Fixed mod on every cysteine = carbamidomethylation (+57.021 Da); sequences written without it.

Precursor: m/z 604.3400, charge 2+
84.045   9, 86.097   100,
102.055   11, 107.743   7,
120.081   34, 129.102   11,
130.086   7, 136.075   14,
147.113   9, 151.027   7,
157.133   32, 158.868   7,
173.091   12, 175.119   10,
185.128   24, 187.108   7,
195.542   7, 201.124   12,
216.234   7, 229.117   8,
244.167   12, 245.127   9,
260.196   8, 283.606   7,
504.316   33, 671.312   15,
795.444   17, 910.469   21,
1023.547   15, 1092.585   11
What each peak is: imm. L/I at 86.097, imm. F at 120.081, y(1)-H2O at 129.102, y(1)-NH3 at 130.086, y(1) at 147.113, a(2) at 157.133, b(2) at 185.128, internal ID-CO at 201.124, internal ID at 229.117, internal FP at 245.127, y(2) at 260.196, y(4) at 504.316, y(7) at 795.444, y(8) at 910.469, y(9) at 1023.547
Sequence: IAIDSGFPFIK [very strong]
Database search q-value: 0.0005
Protein: Vesicular-fusion protein SEC18 (ASPBRDRAFT_51665, A0A1L9UWL6)
Organism: Aspergillus brasiliensis
Precursor neutral mass: 1206.665 Da
Residues whose order the peaks leave open: I1-A2, S5-F7, P8-F9

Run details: Sample: Aspergillus brasiliensis CBS 101740. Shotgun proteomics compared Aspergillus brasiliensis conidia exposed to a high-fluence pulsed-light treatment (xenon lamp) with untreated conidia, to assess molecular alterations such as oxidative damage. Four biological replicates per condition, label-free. Experimental condition: strain: CBS 101740; material: conidia; treatment: untreated control; dose: 0 J/cm2. Digest: trypsin. Spectra from Q Exactive HF.